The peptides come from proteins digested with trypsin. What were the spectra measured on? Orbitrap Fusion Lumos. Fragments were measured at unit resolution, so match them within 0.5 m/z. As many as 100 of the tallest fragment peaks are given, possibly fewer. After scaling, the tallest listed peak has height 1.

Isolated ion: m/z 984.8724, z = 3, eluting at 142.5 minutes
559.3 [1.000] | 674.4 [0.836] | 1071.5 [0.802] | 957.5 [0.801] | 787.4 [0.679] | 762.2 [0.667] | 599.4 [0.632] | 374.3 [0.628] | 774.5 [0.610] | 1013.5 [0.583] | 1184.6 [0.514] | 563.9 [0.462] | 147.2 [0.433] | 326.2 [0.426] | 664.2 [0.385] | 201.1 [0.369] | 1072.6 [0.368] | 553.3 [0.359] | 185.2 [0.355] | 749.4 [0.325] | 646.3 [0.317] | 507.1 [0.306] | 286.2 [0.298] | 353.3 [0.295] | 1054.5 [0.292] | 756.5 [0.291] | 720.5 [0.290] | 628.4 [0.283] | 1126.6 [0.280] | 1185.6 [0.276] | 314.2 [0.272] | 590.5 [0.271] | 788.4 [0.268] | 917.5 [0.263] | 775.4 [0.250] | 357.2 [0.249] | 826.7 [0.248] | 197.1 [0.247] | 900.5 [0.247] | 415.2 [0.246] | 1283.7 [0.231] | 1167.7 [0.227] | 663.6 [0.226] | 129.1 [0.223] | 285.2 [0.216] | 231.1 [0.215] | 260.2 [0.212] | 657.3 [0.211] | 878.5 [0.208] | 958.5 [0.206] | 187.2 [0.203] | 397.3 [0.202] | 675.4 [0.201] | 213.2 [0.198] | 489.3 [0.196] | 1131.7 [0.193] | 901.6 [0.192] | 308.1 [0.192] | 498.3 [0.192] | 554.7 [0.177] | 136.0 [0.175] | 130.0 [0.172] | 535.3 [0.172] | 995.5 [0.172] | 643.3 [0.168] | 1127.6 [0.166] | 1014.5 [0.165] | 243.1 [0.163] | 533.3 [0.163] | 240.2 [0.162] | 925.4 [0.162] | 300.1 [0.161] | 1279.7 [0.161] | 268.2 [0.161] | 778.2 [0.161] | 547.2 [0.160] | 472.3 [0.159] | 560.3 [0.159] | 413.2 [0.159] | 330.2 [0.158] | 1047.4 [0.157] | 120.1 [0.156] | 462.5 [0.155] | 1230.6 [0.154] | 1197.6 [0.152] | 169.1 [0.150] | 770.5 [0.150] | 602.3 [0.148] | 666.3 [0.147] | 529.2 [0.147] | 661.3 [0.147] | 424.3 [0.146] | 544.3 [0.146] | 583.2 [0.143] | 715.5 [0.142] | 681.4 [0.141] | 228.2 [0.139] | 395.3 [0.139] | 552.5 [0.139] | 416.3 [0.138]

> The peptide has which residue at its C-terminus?
Lysine (K).

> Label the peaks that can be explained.
y1 +K	147.2
y2 +L	260.2
y3 +N	374.3
y5 +GQ	559.3
y6 +D	674.4
y7 +L	787.4
y8 +L	900.5
y9 +G	957.5
y10 +N	1071.5
y11 +L	1184.6
y12 +V	1283.7
y16^2+	878.5
b2 +IA	185.2
b3 +T	286.2
b6 +FGG	547.2
b7 +V	646.3
b8 +Q	774.5
b11 +PAA	1013.5
b12 +L	1126.6
b12^2+	563.9
b14^2+ +AE	664.2
b15^2+ +L	720.5
y1-H2O	129.1
y3-NH3	357.2
y6-NH3	657.3
y11-NH3	1167.7
b3-H2O	268.2
b7-H2O	628.4
b11-H2O	995.5
b16-H2O^2+	762.2
b13 or b24^2+	1197.6
immonium F	120.1
y5 13C	560.3
y6 13C	675.4
b8 13C	775.4
y7 13C	788.4
y9 13C	958.5
b11 13C	1014.5
y10 13C	1072.6
b12 13C	1127.6
y11 13C	1185.6

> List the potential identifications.
IATFGGVQPAALAELTEVLNGLLDGQNLK
How sure: confident

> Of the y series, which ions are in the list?
y1, y2, y3, y5, y6, y7, y8, y9, y10, y11, y12 and y16.